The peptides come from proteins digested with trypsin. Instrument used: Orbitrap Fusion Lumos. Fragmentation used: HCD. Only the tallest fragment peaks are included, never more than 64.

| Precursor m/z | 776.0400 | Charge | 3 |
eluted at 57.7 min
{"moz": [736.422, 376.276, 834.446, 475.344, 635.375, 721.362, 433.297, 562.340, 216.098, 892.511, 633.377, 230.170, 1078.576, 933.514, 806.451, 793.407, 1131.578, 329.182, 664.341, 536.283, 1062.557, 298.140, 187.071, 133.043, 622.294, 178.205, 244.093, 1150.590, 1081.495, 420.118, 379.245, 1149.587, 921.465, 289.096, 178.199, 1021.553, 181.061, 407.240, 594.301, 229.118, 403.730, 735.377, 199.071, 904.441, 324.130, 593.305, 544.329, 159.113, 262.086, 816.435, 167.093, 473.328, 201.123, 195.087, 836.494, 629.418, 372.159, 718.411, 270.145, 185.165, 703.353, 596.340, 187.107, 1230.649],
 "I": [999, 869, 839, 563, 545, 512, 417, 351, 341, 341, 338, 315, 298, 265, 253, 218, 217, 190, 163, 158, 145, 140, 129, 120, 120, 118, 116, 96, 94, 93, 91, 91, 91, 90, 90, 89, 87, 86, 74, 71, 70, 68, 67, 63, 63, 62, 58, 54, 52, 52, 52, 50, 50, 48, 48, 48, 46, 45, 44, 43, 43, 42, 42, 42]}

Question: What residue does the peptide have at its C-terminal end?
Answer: That is lysine (K).

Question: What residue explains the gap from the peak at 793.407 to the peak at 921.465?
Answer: Between the peaks lies a gap of 128.058, matching glutamine (Q), for which the residue mass is 128.059.

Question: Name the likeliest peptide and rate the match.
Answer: {"SQLLATLC[+57.0215]SGDVC[+57.0215]QC[+57.0215]AEGK[+229.1629]": "99%"}

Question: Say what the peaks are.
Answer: y1 = 376.276, y2 = 433.297, y3 = 562.340, y4 = 633.377, y5 = 793.407, y6 = 921.465, y7 = 1081.495, b2 = 216.098, b3 = 329.182, y3-H2O = 544.329, y6-NH3 = 904.441, b2-NH3 = 199.071, b6-H2O = 596.340, internal-C[+57.0215]SGD = 420.118, C(cam) immonium = 133.043, tag ion = 230.170

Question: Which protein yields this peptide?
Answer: Complement C4-A (C4a, A0AAQ4VMX2), residues 1566 to 1584 (shared; other genes: 3).

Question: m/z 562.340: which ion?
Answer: m/z: 562.340 | Ion: y3 | Description: the last 3 residues (EGK), charge 1+

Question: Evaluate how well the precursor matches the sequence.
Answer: Taking 776.0395 as the calculated m/z, the error equals +0.7 ppm.